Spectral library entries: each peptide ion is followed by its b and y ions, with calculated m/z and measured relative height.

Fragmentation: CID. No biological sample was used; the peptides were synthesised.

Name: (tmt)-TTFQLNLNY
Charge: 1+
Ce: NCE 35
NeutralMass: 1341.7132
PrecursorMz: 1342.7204
ions:
  432.266: 5  # b2
  579.334: 14  # b3
  707.393: 49  # b4
  820.477: 45  # b5
  934.520: 84  # b6
  1047.604: 85  # b7
  1161.646: 100  # b8

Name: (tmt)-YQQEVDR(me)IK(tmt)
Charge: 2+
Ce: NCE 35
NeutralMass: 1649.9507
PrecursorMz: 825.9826
ions:
  376.276: 13  # y1
  393.234: 11  # b1
  489.360: 9  # y2
  501.811: 2  # y6 2+
  521.292: 9  # b2
  565.840: 1  # y7 2+
  581.806: 12  # b7 2+
  629.869: 4  # y8 2+
  638.348: 3  # b8 2+
  649.351: 8  # b3
  659.477: 87  # y3
  774.503: 6  # y4
  778.393: 22  # b4
  873.572: 14  # y5
  877.462: 8  # b5
  992.489: 100  # b6
  1002.615: 7  # y6
  1130.673: 7  # y7
  1162.605: 5  # b7
  1258.732: 9  # y8
  1275.689: 8  # b8

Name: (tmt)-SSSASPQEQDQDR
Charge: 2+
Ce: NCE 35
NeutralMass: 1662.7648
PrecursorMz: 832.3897
ions:
  290.146: 1  # y2
  317.202: 9  # b1
  404.234: 9  # b2
  418.204: 77  # y3
  491.266: 20  # b3
  508.226: 3  # y8 2+
  533.231: 6  # y4
  551.742: 1  # y9 2+
  562.303: 33  # b4
  649.335: 83  # b5
  661.290: 30  # y5
  674.292: 1  # y12 2+
  746.388: 2  # b6
  790.333: 13  # y6
  874.447: 17  # b7
  918.391: 2  # y7
  1003.489: 46  # b8
  1015.444: 71  # y8
  1102.476: 41  # y9
  1131.548: 13  # b9
  1173.513: 19  # y10
  1246.575: 100  # b10
  1260.545: 13  # y11
  1347.577: 25  # y12
  1374.633: 6  # b11
  1489.660: 68  # b12

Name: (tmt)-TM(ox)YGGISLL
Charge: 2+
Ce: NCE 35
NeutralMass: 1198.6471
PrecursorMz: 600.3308
ions:
  245.186: 17  # y2
  332.218: 33  # y3
  445.302: 58  # y4
  478.253: 58  # b2
  559.345: 8  # y6
  641.317: 8  # b3
  755.360: 17  # b5
  868.444: 100  # b6
  869.444: 42  # y8
  955.476: 50  # b7
  1068.560: 8  # b8

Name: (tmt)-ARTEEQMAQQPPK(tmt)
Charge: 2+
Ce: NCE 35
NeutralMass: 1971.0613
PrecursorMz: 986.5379
ions:
  376.276: 56  # y1
  457.308: 3  # b2
  472.754: 2  # b6 2+
  473.328: 23  # y2
  538.274: 1  # b7 2+
  558.356: 1  # b3
  570.381: 100  # y3
  573.792: 2  # b8 2+
  637.822: 6  # b9 2+
  643.342: 3  # y9 2+
  687.399: 14  # b4
  698.440: 6  # y4
  701.851: 18  # b10 2+
  750.377: 3  # b11 2+
  798.904: 1  # b12 2+
  816.441: 20  # b5
  826.498: 4  # y5
  836.438: 5  # y12 2+
  897.536: 9  # y6
  944.500: 11  # b6
  1028.576: 4  # y7
  1075.540: 7  # b7
  1146.578: 20  # b8
  1156.635: 10  # y8
  1274.636: 27  # b9
  1285.677: 7  # y9
  1402.695: 98  # b10
  1414.720: 1  # y10
  1499.747: 3  # b11
  1515.767: 2  # y11

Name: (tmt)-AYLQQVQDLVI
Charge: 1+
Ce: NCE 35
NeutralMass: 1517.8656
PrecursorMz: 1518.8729
ions:
  464.271: 2  # b2
  577.355: 3  # b3
  705.413: 7  # b4
  833.472: 15  # b5
  932.540: 20  # b6
  1060.599: 13  # b7
  1175.626: 48  # b8
  1288.710: 58  # b9
  1387.778: 100  # b10

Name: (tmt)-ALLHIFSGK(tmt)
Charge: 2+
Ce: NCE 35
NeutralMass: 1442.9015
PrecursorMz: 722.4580
ions:
  301.207: 27  # b1
  376.276: 23  # y1
  414.291: 54  # b2
  433.297: 20  # y2
  459.274: 4  # y6 2+
  506.313: 9  # b7 2+
  515.816: 2  # y7 2+
  520.329: 32  # y3
  527.375: 70  # b3
  534.824: 24  # b8 2+
  572.358: 4  # y8 2+
  664.434: 64  # b4
  667.398: 100  # y4
  777.518: 49  # b5
  780.482: 61  # y5
  917.541: 82  # y6
  924.587: 17  # b6
  1011.619: 6  # b7
  1030.625: 28  # y7
  1068.640: 7  # b8
  1143.709: 12  # y8